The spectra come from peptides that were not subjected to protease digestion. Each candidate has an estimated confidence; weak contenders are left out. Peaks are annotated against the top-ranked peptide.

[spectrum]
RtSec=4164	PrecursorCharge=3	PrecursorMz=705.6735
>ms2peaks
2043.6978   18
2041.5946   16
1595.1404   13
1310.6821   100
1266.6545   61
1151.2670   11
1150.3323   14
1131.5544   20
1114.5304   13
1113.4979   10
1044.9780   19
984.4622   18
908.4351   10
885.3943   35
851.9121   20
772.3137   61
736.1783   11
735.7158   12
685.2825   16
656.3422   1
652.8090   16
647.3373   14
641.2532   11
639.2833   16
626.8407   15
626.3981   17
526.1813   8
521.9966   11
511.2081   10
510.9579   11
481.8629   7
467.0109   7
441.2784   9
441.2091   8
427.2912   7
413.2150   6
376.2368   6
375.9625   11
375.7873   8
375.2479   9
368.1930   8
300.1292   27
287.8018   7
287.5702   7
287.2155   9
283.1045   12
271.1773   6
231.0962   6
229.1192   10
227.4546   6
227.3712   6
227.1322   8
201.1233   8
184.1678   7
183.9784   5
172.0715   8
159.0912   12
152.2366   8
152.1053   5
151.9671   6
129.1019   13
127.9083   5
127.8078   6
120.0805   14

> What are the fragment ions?
  120.0805 imm(F)
  159.0912 imm(W)
  172.0715 b2
  229.1192 y2-H2O
  283.1045 b3-NH3
  300.1292 b3
  413.2150 b4
  441.2091 y4
  685.2825 y6
  772.3137 y7
  851.9121 y15 2+
  885.3943 y8
  908.4351 y16 2+
  984.4622 y9
  1113.4979 y10
  1114.5304 b10-NH3
  1131.5544 b10

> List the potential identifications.
- GNQIGAKFWEVISDEHGID (0.99)